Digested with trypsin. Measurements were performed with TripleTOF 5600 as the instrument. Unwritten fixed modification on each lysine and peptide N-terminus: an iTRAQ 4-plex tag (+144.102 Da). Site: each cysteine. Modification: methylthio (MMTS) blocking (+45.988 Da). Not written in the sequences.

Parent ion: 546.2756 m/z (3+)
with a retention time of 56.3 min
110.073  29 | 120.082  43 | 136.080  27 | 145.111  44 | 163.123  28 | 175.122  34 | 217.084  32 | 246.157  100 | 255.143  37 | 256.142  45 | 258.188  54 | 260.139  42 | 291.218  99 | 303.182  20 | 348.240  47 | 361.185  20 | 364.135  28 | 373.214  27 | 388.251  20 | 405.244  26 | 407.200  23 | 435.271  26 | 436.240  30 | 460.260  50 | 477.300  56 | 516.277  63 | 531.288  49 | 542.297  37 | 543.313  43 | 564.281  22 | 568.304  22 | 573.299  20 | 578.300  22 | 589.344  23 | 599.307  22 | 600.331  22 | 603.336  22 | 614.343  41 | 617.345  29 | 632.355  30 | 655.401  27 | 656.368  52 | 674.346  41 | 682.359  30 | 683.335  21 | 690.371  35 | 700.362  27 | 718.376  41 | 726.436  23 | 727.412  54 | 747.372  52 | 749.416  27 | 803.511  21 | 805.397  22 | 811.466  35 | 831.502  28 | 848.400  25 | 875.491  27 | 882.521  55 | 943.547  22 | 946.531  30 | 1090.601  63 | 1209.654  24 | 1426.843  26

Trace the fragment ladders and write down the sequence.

Precursor at m/z 546.2756 and 3+, hence neutral mass 1635.805 Da.

With water plus a proton (19.018) as the starting point, the y ladder from the C-terminus reads:
y1 175.122: +156.104 = R
y2 246.157: +71.035 = A
y3 361.185: +115.028 = D
y 747.372: +386.187 = residues left unassigned
y 848.400: +101.028 = T
MH+ - last y ion: 788.41 = residues left unassigned

Reading the b ions from the N-terminus, with a proton (1.007) as the start:
b1 258.188: +257.181 = L/I with the terminal +144.10
b3 516.277: +258.089 = maybe E + E
b5 718.376: +202.099 = maybe T + T

The complement of y 848.400 lies 71.04 from b 718.376: A

Sequence with mass gaps: L<258.089><202.099>AT<386.187>DAR. Each L may be isoleucine.

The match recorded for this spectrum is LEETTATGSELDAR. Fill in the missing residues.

The gap of 258.089 is EE, calculated 258.085.
The gap of 202.099 is TT, calculated 202.095.
The gap of 386.187 is GSEL, calculated 386.180.
Peptide mass: 1635.807 Da (calculated).

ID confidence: 0.99
Fragment annotation: {"246.157": "y2", "516.277": "b3", "258.188": "b1", "747.372": "y7", "145.111": "cleaved tag", "718.376": "b5", "175.122": "y1", "700.362": "b5-18", "848.400": "y8", "599.307": "b4-18", "361.185": "y3"}